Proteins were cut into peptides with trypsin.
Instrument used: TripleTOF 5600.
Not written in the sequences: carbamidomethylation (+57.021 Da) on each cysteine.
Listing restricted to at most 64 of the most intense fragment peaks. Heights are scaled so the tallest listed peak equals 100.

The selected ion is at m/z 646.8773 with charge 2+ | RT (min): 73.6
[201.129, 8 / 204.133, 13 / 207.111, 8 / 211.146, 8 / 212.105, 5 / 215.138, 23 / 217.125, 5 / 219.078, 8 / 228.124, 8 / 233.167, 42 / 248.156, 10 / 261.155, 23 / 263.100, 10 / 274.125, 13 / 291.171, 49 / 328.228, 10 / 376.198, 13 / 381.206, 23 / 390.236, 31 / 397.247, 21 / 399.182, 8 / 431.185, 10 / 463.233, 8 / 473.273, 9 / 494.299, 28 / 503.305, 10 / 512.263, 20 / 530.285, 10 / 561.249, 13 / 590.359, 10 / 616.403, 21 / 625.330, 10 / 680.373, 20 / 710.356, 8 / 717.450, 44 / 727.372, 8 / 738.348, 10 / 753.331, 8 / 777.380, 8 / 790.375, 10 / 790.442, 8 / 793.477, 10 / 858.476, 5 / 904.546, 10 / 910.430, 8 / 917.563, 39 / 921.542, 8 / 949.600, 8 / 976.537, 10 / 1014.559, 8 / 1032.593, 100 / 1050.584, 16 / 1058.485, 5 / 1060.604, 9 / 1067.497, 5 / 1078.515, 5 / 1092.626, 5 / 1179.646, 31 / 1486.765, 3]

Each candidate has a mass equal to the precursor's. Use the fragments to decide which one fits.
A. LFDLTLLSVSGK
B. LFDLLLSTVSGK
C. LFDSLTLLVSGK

Option: C; peptide: LFDSLTLLVSGK. Matching b and y ions: 8 for A, 7 for B and 10 for C.

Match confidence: almost certain
Marked peaks: 204.13 (y2 +GK), 291.17 (y3 +S), 390.24 (y4 +V), 616.40 (y6 +LL), 717.45 (y7 +T), 917.56 (y9 +SL), 1032.59 (y10 +D), 1179.65 (y11 +F), 261.16 (b2 +LF), 790.44 (b7), 233.17 (a2), 215.14 (LT internal)